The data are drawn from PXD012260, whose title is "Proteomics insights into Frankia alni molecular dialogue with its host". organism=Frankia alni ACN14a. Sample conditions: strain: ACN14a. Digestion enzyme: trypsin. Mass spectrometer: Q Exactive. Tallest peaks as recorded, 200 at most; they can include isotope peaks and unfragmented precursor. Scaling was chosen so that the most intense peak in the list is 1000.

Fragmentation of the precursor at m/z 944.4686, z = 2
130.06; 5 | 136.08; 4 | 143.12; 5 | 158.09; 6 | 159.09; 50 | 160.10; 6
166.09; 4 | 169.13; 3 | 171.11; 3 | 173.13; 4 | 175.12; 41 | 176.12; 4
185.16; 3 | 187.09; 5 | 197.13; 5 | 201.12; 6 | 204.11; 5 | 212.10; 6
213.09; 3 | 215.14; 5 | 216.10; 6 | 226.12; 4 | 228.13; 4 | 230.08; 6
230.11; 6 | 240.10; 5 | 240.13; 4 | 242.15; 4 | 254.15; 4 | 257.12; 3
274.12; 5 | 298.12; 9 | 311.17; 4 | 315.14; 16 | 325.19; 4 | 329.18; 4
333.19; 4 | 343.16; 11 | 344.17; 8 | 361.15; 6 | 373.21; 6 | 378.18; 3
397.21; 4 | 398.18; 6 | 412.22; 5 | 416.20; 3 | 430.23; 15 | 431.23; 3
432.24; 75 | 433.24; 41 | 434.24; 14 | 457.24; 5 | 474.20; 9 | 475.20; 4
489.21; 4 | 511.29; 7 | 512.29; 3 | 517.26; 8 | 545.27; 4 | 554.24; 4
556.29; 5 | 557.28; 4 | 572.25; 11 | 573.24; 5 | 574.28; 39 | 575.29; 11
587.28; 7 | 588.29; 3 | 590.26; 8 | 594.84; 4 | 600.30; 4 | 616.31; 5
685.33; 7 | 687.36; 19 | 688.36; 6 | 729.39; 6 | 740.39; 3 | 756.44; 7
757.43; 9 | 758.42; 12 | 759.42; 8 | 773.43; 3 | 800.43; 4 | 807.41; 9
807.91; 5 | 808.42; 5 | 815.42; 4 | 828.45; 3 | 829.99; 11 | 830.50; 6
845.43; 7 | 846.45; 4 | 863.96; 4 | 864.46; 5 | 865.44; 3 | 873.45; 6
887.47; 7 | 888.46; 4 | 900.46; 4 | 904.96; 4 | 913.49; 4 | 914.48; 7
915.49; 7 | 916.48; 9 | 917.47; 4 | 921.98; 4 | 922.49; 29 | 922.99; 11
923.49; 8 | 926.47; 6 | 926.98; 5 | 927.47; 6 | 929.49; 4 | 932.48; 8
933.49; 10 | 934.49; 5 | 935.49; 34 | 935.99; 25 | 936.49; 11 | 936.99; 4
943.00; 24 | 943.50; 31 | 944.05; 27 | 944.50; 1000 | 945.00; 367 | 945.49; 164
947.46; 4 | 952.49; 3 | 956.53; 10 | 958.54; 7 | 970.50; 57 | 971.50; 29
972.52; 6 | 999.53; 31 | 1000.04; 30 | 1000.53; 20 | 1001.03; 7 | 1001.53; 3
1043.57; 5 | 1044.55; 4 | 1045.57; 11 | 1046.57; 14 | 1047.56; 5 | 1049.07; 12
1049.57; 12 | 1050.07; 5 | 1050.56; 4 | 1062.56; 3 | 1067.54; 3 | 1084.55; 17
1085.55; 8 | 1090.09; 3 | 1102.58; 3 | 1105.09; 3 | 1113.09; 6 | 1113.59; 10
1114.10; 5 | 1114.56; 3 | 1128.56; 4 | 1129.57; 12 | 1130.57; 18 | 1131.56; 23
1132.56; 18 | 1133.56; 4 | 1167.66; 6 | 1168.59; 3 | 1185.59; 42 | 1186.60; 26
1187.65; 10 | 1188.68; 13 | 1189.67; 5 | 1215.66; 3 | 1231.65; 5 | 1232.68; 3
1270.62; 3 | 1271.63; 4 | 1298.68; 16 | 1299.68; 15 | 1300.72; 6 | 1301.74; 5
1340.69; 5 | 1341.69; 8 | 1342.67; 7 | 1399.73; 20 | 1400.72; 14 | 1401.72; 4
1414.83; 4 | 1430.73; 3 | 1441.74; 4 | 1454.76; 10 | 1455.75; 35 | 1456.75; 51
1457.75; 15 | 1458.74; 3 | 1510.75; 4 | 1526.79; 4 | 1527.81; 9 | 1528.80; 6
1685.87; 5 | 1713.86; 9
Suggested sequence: SSWQTITNPWLGSGPEK
P(correct): 99%
Elemental formula: C85H126N22O27
Calculated mass: 1886.9163 Da
Precursor mass error: +3.4 ppm
Explained intensity: 14%
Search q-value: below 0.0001
Organism: Frankia alni
Fragment assignments:
970.50	y9
159.09	immonium W
1185.59	y11
574.28	y6
971.50	y9 isotope
1186.60	y11 isotope
1399.73	y13
687.36	y7
1084.55	y10
1298.68	y12
430.23	y4
1299.68	y12 isotope
1400.72	y13 isotope
575.29	y6 isotope
572.25	b5-H2O
1713.86	y15
1085.55	y10 isotope
517.26	y5
590.26	b5
685.33	b6-H2O
873.45	y8
160.10	immonium W isotope
688.36	y7 isotope
361.15	b3
398.18	internal NPW
373.21	y3
412.22	y4-H2O
329.18	internal ITN
311.17	internal ITN-H2O
1401.72	y13 2nd isotope
489.21	b4
1510.75	y14-NH3
952.49	y9-H2O